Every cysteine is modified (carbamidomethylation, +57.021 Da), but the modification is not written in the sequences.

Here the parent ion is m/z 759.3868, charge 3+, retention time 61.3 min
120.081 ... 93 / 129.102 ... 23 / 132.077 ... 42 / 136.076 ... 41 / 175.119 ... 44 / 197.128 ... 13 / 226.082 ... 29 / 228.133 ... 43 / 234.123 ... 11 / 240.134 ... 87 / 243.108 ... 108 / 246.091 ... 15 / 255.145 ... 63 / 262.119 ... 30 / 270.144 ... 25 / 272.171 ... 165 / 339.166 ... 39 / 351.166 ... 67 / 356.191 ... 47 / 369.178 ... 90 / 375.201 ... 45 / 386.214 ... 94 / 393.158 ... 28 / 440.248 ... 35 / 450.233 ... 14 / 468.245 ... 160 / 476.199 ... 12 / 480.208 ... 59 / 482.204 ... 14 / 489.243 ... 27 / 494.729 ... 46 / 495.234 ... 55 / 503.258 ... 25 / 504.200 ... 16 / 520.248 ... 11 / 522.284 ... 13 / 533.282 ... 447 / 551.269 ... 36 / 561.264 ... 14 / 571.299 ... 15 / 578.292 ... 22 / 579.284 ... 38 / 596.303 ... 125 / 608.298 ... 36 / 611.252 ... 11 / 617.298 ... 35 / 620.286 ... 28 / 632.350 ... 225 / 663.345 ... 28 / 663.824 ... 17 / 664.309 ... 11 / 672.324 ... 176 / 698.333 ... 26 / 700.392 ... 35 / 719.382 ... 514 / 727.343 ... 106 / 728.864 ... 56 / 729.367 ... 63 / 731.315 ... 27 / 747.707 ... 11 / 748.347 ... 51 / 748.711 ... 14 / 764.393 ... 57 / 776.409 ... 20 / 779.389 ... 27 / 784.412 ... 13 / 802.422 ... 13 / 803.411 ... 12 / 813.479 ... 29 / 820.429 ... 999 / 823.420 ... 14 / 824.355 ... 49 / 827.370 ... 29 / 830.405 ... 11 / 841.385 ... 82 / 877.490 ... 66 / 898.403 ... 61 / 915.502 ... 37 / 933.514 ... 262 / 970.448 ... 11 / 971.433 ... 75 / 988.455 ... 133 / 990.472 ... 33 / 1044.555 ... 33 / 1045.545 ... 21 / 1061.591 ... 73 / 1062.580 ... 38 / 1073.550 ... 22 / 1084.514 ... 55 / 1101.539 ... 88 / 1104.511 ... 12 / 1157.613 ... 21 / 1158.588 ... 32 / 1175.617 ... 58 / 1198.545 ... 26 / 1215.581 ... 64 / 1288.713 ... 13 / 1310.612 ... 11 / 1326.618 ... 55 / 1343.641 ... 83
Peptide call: [-17.0265]-QKEVQMNFLNQLTSVFNPR [0.99]
Modified residues: cyclisation to pyroglutamate on the N-terminus
Formula: C101H158N28O30S
Share of listed intensity explained: 82%
Species: Homo sapiens
Precursor neutral mass: 2275.139 Da
Order not shown by the fragments: Q1-K2
Assigned peaks:
120.081,F immonium
175.119,y1
228.133,internal-VQ
234.123,internal-NF-28
240.134,b2
243.108,internal-NQ
246.091,internal-MN
255.145,y2-17
262.119,internal-NF
272.171,y2
351.166,b3-18
356.191,internal-LNQ
369.178,b3
375.201,internal-NFL
386.214,y3
393.158,internal-MNF
440.248,a4
450.233,b4-18
468.245,b4
489.243,internal-NFLN
494.729,b8^2
495.234,b8^2 isotope
503.258,internal-FLNQ
522.284,y9-18^2
533.282,y4
551.269,b9^2
578.292,b5-18
596.303,b5
608.298,b10^2
632.350,y5
672.324,b11^2
719.382,y6
727.343,b6
728.864,b12^2
729.367,b12^2 isotope
779.389,b13^2
802.422,y7-18
803.411,y7-17
820.429,y7
824.355,b7-17
841.385,b7
915.502,y8-18
933.514,y8
970.448,b8-18
971.433,b8-17
988.455,b8
1044.555,y9-17
1073.550,a9
1084.514,b9-17
1101.539,b9
1157.613,y10-18
1158.588,y10-17
1175.617,y10
1198.545,b10-17
1215.581,b10
1326.618,b11-17
1343.641,b11

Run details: The sample was taken from Homo sapiens. Digestion protease: trypsin. Note that fragmentation was by HCD.